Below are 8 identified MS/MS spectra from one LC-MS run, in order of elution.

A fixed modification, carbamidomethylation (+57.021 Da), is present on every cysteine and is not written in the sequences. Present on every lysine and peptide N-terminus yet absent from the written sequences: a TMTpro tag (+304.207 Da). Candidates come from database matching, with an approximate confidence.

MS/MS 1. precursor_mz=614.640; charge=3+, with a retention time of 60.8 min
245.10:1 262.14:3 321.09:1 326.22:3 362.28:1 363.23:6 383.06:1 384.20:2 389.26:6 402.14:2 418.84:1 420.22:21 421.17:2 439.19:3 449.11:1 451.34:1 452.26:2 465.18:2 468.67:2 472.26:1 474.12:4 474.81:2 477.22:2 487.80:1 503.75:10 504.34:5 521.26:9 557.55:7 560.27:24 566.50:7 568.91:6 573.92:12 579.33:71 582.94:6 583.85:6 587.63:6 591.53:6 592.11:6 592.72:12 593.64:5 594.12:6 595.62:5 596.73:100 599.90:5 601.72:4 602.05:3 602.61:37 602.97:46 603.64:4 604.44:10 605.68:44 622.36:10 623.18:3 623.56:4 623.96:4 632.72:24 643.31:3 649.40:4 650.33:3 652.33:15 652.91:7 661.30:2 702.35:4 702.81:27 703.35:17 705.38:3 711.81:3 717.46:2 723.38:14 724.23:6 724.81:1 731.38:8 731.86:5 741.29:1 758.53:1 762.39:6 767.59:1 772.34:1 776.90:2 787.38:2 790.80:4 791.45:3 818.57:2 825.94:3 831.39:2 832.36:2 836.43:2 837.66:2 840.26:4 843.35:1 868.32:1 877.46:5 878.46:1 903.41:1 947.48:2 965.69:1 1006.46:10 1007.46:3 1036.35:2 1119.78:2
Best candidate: GDDGLDELTTTGTSR (very strong, 99%)
Assigned peaks: 262.14 y2 | 363.23 y3 | 420.22 y4 | 421.17 y4 13C | 503.75 b7^2 | 521.26 y5 | 560.27 b8^2 | 622.36 y6 | 623.18 y6 13C | 649.40 b4 | 652.33 b10-H2O^2 | 661.30 b10^2 | 702.81 b11-H2O^2 | 705.38 y7-H2O | 711.81 b11^2 | 723.38 y7 | 724.23 y7 13C | 762.39 b5 | 836.43 y8 | 877.46 b6 | 878.46 b6 13C | 1006.46 b7 | 1007.46 b7 13C

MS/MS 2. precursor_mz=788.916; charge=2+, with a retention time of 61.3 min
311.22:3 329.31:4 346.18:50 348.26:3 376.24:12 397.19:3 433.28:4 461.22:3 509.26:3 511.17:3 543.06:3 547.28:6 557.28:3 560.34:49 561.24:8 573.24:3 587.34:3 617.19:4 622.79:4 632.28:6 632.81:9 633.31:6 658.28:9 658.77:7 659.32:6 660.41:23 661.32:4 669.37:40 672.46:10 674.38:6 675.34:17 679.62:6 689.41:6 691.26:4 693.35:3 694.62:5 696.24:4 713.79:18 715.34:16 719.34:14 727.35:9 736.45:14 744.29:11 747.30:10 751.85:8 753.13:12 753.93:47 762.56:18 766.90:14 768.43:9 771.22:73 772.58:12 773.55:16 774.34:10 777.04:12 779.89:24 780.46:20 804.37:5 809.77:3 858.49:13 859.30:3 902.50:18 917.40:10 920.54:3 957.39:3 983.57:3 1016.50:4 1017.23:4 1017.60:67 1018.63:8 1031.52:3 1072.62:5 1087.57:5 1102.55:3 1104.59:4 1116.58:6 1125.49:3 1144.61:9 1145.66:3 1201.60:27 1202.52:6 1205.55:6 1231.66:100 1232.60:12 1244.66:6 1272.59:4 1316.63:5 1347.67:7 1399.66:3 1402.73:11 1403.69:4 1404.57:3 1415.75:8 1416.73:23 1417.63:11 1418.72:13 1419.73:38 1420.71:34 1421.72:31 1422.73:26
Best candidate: AGGGIIEDVDGNR (very strong, 99%)
Assigned peaks: 346.18 y3 | 348.26 a1 | 376.24 b1 | 433.28 b2 | 461.22 y4 | 547.28 b4 | 560.34 y5 | 561.24 y5 13C | 658.28 y6-NH3 | 660.41 b5 | 661.32 b5 13C | 675.34 y6 | 773.55 b6 | 779.89 p-H2O^2 | 804.37 y7 | 902.50 b7 | 917.40 y8 | 1017.60 b8 | 1018.63 b8 13C | 1087.57 y10 | 1116.58 b9 | 1144.61 y11 | 1145.66 y11 13C | 1201.60 y12 | 1202.52 y12 13C | 1231.66 b10 | 1232.60 b10 13C | 1402.73 b12 | 1403.69 b12 13C

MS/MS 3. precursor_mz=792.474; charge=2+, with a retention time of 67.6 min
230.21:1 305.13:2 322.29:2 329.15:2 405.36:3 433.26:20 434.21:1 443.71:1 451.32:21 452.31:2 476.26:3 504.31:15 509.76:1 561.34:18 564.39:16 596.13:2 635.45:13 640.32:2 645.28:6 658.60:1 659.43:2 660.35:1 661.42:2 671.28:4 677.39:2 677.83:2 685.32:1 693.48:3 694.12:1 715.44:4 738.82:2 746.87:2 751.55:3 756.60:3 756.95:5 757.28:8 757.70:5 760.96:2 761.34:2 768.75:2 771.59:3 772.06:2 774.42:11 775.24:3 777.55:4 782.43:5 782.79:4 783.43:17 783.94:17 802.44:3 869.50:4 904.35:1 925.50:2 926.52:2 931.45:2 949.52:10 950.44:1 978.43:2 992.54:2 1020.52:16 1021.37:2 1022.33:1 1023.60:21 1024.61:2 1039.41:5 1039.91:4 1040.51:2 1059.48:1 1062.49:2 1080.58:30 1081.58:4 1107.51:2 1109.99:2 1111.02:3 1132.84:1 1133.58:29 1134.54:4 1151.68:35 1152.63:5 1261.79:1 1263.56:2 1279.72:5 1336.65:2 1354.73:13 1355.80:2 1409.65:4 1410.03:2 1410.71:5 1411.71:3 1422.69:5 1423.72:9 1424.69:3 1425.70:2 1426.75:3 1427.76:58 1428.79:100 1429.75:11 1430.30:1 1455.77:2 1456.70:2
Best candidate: QAGPGSFALK (very strong, 99%)
Assigned peaks: 405.36 a1 | 433.26 b1 | 434.21 b1 13C | 451.32 y1 | 452.31 y1 13C | 476.26 a2 | 504.31 b2 | 561.34 b3 | 564.39 y2 | 635.45 y3 | 640.32 b4-H2O | 715.44 b5 | 774.42 a6 | 782.43 y4 | 783.43 p-H2O^2 | 802.44 b6 | 869.50 y5 | 949.52 b7 | 950.44 b7 13C | 992.54 a8 | 1020.52 b8 | 1021.37 b8 13C | 1023.60 y7 | 1024.61 y7 13C | 1080.58 y8 | 1081.58 y8 13C | 1133.58 b9 | 1151.68 y9 | 1152.63 y9 13C

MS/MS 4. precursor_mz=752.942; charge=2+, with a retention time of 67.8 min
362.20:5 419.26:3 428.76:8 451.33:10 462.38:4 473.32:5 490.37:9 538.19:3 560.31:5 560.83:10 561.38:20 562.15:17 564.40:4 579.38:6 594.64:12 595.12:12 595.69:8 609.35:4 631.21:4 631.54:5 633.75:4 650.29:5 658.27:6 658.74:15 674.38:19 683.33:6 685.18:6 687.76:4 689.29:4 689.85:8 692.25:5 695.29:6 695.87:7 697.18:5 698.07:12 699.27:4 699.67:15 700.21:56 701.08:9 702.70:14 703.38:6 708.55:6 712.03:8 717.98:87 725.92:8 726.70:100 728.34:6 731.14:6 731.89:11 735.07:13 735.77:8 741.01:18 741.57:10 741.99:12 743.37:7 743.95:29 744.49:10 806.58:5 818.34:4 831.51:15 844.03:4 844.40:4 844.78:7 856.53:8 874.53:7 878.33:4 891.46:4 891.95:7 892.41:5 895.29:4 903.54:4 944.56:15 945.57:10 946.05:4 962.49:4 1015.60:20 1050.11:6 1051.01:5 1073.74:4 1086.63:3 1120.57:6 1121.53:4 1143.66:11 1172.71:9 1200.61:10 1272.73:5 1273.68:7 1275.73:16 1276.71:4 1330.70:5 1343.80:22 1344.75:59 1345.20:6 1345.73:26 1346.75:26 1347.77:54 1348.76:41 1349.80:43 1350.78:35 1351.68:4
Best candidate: GGAALSIAQVTGR (very strong, 99%)
Assigned peaks: 362.20 b1 | 419.26 b2 | 462.38 a3 | 490.37 b3 | 560.31 y5 | 561.38 b4 | 674.38 b5 | 743.37 b6-H2O | 743.95 p-H2O^2 | 744.49 y7 | 831.51 y8 | 856.53 b7-H2O | 874.53 b7 | 944.56 y9 | 1015.60 y10 | 1073.74 b9 | 1086.63 y11 | 1143.66 y12 | 1172.71 b10 | 1273.68 b11 | 1330.70 b12

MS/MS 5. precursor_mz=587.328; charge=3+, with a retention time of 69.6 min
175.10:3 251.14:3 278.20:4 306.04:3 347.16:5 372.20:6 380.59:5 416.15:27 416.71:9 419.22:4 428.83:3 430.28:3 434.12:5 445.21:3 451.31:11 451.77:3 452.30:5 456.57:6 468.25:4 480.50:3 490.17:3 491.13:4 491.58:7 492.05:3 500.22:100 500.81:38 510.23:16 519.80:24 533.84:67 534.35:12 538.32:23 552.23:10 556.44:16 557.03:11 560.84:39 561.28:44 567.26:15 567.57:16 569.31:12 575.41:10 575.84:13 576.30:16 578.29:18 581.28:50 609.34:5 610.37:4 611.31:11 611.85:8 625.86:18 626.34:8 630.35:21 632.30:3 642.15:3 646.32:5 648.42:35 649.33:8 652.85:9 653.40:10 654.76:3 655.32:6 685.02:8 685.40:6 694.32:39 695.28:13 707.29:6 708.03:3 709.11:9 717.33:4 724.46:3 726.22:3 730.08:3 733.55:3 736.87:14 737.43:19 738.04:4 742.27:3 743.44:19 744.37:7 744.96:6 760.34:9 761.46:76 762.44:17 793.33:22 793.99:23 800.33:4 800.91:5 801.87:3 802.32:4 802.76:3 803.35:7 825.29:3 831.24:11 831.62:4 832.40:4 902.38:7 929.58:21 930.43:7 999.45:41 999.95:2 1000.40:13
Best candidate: ELTIPAHLAYGDR (very strong, 99%)
Assigned peaks: 175.10 y1 | 347.16 y3 | 416.15 y7^2 | 451.77 y8^2 | 500.22 y9^2 | 510.23 y4 | 533.84 b7^2 | 557.03 y10^2 | 581.28 y5 | 625.86 b9^2 | 630.35 b3-H2O | 648.42 b3 | 649.33 b3 13C | 694.32 y6 | 695.28 y6 13C | 743.44 b4-H2O | 744.37 b4-H2O 13C | 761.46 b4 | 762.44 b4 13C | 793.33 b12^2 | 902.38 y8 | 929.58 b6 | 930.43 b6 13C | 999.45 y9

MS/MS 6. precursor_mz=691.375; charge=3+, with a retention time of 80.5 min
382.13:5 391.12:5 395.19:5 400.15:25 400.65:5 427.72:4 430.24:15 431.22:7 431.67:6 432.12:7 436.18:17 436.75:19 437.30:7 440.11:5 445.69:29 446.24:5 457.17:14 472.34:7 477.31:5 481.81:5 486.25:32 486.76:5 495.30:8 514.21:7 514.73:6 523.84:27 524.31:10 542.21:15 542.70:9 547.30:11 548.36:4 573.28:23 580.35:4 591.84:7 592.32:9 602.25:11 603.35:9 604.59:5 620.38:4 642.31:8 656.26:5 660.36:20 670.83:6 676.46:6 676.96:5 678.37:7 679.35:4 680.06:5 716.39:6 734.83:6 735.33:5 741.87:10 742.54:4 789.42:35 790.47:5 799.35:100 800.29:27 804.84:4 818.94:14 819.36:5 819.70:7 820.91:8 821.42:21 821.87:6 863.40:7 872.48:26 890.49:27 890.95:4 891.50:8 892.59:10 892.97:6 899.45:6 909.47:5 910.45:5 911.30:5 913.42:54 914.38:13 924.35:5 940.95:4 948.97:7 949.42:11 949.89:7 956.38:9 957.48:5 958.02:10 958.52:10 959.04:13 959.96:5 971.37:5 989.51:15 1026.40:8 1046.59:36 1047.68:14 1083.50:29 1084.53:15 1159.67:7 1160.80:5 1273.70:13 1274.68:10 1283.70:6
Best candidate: ELLETVGLNPEHFNR (very strong, 99%)
Assigned peaks: 400.15 y6^2 | 436.18 y3 | 457.17 y7^2 | 523.84 b7^2 | 542.21 y9^2 | 547.30 b2 | 548.36 b2 13C | 573.28 y4 | 580.35 b8^2 | 591.84 y10^2 | 660.36 b3 | 789.42 b4 | 790.47 b4 13C | 799.35 y6 | 800.29 y6 13C | 818.94 b12^2 | 872.48 b5-H2O | 890.49 b5 | 892.59 b13^2 | 913.42 y7 | 914.38 y7 13C | 949.42 b14^2 | 989.51 b6 | 1026.40 y8 | 1046.59 b7 | 1047.68 b7 13C | 1083.50 y9 | 1084.53 y9 13C | 1159.67 b8 | 1160.80 b8 13C | 1273.70 b9 | 1274.68 b9 13C | 1283.70 y11

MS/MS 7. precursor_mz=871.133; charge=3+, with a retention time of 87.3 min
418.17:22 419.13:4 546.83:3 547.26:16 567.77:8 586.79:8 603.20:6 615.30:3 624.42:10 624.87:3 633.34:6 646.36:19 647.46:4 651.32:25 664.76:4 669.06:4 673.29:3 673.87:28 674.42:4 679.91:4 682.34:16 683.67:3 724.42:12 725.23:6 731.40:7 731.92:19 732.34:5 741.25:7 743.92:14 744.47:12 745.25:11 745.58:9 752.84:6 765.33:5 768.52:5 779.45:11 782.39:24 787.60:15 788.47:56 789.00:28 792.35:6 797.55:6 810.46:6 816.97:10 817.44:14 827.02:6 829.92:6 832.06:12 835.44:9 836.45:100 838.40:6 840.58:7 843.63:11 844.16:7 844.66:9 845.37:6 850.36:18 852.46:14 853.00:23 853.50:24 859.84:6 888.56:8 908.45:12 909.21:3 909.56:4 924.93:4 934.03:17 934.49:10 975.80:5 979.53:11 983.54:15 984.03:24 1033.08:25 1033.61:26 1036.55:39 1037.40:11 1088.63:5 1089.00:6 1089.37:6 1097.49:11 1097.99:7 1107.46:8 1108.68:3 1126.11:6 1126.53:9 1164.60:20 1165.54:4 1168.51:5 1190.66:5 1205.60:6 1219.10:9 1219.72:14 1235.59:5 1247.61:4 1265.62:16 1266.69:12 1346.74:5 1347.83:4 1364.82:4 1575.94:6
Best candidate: ALNIATSGTGGVTGAGAYVVEGWR (very strong, 99%)
Assigned peaks: 418.17 y3 | 419.13 y3 13C | 547.26 y4 | 624.42 y12-H2O^2 or b11^2 | 633.34 y12^2 | 646.36 y5 | 647.46 y5 13C | 673.87 b12^2 or y13-H2O^2 | 724.42 b13^2 | 743.92 b14-H2O^2 | 779.45 b15-H2O^2 | 787.60 b5 | 788.47 b15^2 | 817.44 b16^2 | 843.63 b17-H2O^2 | 852.46 b17^2 | 853.50 y18-H2O^2 | 888.56 b6 | 908.45 y7 | 934.03 b18^2 | 979.53 y8 | 984.03 b19^2 | 1033.08 b20^2 | 1036.55 y9 | 1037.40 y9 13C | 1088.63 b21-H2O^2 | 1097.49 b21^2 | 1107.46 y10 | 1126.11 b22^2 | 1164.60 y11 | 1165.54 y11 13C | 1190.66 b10 | 1219.10 b23^2 | 1265.62 y12 | 1266.69 y12 13C | 1346.74 b12 | 1347.83 b12 13C | 1364.82 y13 | 1575.94 b15

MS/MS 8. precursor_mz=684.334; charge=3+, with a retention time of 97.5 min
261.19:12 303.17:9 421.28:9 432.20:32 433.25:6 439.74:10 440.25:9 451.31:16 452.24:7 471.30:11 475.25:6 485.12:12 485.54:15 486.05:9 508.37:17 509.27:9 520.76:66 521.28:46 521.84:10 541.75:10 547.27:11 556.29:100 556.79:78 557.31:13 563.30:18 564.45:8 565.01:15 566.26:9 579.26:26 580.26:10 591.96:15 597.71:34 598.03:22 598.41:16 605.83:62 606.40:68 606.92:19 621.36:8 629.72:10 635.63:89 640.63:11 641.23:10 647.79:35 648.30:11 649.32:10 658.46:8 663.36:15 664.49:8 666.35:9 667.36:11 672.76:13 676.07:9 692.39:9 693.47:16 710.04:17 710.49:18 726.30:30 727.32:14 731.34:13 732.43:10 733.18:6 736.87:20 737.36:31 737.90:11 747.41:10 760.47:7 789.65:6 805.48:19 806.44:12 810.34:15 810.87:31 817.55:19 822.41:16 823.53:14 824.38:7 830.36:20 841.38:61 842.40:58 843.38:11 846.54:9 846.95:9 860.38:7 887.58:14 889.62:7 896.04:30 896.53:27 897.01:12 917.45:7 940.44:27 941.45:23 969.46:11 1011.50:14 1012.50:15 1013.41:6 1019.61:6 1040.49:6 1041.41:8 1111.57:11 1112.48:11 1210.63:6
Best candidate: LEDCFAAVDFFEQR (very strong, 99%)
Assigned peaks: 303.17 y2 | 432.20 y3 | 433.25 y3 13C | 520.76 b6^2 | 541.75 y9^2 | 547.27 b2 or b7-H2O^2 | 556.29 b7^2 | 579.26 y4 | 580.26 y4 13C | 605.83 b8^2 | 663.36 b9^2 | 726.30 y5 | 727.32 y5 13C | 736.87 b10^2 | 810.87 b11^2 | 817.55 y13^2 | 822.41 b4 | 841.38 y6 | 940.44 y7 | 969.46 b5 | 1011.50 y8 | 1012.50 a6 | 1040.49 b6 | 1111.57 b7 | 1210.63 b8

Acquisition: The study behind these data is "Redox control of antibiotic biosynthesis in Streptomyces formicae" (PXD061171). Source species: Streptomyces formicae. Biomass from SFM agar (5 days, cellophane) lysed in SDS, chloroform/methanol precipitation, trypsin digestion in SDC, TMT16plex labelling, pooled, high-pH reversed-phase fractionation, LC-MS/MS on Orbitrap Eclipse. Conditions of this sample: material: whole-cell biomass; medium: SFM agar; time: 5 days growth. The proteins were cleaved with trypsin. The spectra come from Orbitrap Eclipse, and fragmentation was by CID. Fragments were measured at unit resolution, so match them within 0.5 m/z.